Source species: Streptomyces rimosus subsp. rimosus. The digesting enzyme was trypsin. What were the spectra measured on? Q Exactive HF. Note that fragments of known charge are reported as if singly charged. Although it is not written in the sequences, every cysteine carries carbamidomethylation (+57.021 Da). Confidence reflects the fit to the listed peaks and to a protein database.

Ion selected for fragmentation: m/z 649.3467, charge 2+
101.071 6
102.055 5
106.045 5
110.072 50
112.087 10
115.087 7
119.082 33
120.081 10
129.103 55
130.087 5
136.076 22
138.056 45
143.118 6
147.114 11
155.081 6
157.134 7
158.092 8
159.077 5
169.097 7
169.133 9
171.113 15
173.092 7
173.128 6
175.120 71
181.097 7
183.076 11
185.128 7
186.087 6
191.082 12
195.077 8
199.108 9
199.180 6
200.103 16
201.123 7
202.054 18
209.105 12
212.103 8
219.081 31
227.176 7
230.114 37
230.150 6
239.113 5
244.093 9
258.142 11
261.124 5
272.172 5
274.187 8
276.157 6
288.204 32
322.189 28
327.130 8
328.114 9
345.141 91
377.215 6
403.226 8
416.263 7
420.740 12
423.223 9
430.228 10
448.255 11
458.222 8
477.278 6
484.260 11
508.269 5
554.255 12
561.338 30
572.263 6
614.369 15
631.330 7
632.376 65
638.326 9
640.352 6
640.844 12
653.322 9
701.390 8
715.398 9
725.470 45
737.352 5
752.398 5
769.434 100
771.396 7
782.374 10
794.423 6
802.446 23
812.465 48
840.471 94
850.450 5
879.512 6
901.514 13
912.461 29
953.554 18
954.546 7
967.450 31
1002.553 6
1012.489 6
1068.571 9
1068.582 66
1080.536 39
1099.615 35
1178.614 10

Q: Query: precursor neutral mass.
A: Computed: 1296.679 Da. Method: (m/z − 1.00728) × 2.

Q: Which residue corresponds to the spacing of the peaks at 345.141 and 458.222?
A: Subtraction gives 113.081, which matches the residue mass of leucine or isoleucine (L/I) (113.084).

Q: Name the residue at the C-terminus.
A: The residue is arginine (R).

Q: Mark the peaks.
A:
175.120,y1 +R
377.215,y3 +TT
448.255,y4 +A
561.338,y5 +L
632.376,y6 +A
769.434,y7 +H
840.471,y8 +A
420.740,y8^2
953.554,y9 +I
477.278,y9^2
1068.582,y10 +D
230.114,b2 +TQ
345.141,b3 +D
458.222,b4 +I
737.352,b7 +AHA
850.450,b8 +L
158.092,y1-NH3
614.369,y6-H2O
212.103,b2-H2O
327.130,b3-H2O
328.114,b3-NH3
430.228,a4
155.081,internal AT-H2O
157.134,internal IA-CO
173.092,internal AT
185.128,internal IA
209.105,internal AH
244.093,internal QD
322.189,internal IAH
101.071,imm(Q)
110.072,imm(H)
112.087,imm(R-NH3)

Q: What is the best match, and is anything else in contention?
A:
1. TQDIAHALATTR: 0.99

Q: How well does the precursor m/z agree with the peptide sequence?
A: From the calculated m/z, 649.3466, an error of +0.2 ppm follows.